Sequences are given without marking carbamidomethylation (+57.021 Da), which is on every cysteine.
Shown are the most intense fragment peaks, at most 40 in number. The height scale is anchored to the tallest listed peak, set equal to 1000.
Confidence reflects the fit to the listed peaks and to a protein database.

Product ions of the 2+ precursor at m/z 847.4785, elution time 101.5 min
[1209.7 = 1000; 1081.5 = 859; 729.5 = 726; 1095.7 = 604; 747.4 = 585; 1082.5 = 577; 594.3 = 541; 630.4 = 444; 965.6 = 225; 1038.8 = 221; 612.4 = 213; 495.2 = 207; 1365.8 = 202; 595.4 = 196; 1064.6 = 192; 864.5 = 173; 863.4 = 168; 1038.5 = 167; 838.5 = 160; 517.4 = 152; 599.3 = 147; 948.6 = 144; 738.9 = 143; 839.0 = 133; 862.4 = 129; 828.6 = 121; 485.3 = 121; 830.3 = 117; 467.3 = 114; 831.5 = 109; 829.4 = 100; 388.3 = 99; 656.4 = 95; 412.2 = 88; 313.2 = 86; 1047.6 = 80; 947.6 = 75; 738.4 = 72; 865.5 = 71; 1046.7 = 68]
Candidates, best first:
- TVQGVNGPLVVLENVR (99%)
Elemental formula: C74H128N22O23
Monoisotopic mass: 1692.9523 Da
Matched intensity: 59%
Bond coverage: 10 of 15
From protein: Vacuolar proton pump subunit B (AB1Y20_020079, A0AB34JWJ6)
Residues the ladder does not order: T1-V2, G4-V5, P8-L9, N14-R16
Interpreted peaks: 388.3 [y3], 467.3 [b5-H2O], 485.3 [b5], 517.4 [y4], 599.3 [b6], 612.4 [y5-H2O], 630.4 [y5], 656.4 [b7], 729.5 [y6], 738.4 [y14-H2O++], 747.4 [y14++], 828.6 [y7], 947.6 [b10-H2O], 948.6 [b10-NH3], 965.6 [b10], 1038.8 [y9], 1046.7 [b11-H2O], 1047.6 [b11-NH3], 1064.6 [b11], 1095.7 [y10], 1209.7 [y11], 1365.8 [y13]

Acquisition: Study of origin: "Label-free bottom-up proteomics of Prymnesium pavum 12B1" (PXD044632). The biological material was derived from Prymnesium parvum. Recorded for this sample: strain: 12B1; material: lyophilized cell pellet; extract: tryptic peptides (urea/SDS lysate). Digestion enzyme: trypsin. Acquired on Orbitrap Fusion with CID. Expect fragment mass errors of up to 0.5 m/z.